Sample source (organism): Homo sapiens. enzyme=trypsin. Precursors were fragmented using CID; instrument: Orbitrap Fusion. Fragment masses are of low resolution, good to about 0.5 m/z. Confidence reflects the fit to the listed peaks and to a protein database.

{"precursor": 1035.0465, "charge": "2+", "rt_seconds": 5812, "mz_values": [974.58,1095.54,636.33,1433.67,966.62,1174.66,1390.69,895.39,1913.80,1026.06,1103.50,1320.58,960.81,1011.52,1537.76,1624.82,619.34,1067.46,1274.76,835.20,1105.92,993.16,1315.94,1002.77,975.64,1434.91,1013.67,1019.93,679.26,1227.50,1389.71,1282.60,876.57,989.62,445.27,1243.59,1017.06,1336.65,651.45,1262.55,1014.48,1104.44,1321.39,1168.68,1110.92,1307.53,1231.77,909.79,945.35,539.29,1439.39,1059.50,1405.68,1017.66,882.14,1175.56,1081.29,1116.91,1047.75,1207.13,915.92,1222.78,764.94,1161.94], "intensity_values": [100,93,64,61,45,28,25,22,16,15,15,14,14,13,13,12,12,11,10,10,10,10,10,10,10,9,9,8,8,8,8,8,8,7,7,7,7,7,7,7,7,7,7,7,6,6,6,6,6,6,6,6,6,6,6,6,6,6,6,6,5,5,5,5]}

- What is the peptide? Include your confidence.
  - [+229.1629]-SQSFSEAEPQLPPAPVR: confident, 99%

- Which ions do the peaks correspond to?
  445.27 (b2+) | 539.29 (y5+) | 619.34 (y6-NH3+) | 636.33 (y6+) | 651.45 (a4+) | 679.26 (b4+) | 895.39 (b6+) | 966.62 (b7+) | 974.58 (y9+) | 975.64 (y9+ isotope) | 1026.06 (precursor-H2O++) | 1067.46 (a8+) | 1095.54 (b8+) | 1103.50 (y10+) | 1104.44 (y10+ isotope) | 1174.66 (y11+) | 1320.58 (b10+) | 1321.39 (b10+ isotope) | 1390.69 (y13+) | 1405.68 (a11+) | 1433.67 (b11+) | 1537.76 (y14+) | 1624.82 (y15+)

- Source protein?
  Tensin-1 (TNS1, Q9HBL0), residues 744 to 760.